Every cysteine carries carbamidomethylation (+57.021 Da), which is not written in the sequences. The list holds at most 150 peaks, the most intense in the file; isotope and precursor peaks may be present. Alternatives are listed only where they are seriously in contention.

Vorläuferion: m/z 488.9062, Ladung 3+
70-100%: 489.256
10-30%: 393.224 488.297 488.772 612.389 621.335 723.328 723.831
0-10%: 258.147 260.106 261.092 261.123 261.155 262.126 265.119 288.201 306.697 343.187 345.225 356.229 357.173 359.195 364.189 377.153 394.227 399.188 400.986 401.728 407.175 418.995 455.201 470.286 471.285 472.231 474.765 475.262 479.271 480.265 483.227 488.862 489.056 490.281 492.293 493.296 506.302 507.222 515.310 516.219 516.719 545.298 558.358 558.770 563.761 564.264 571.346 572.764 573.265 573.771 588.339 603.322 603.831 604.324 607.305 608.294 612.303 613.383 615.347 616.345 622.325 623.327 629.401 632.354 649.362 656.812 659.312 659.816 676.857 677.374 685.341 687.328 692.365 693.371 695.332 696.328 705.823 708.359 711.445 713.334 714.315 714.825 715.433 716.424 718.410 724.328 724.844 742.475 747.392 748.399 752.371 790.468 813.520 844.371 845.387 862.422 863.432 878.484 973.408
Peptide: WRPDGTMEFLGR
Conf.: very likely
Elemental formula: C65H97N19O18S | Theoretical neutral mass: 1463.6980 Da | Stretches of unproven order: W1-R2, P3-T6, L10-R12
Fragment assignments: 343.19: b(2) | 345.23: y(3) | 357.17: b(6)(2+) | 475.26: y(4)-NH3 | 483.23: prec-NH3(3+) | 492.29: y(4) | 493.30: y(4)+i | 603.32: y(5)-H2O | 604.32: y(5)-H2O+i | 608.29: b(10)-H2O(2+) | 621.34: y(5) | 685.34: a(6) | 695.33: b(6)-H2O | 713.33: b(6) | 752.37: y(6) | 844.37: b(7) | 973.41: b(8)

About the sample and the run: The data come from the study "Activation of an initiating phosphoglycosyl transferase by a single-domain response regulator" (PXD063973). This one is from Myxococcus xanthus DK 1622. Enzymatic digestion was performed using trypsin. Fragmentation: HCD; instrument: Orbitrap Exploris 480.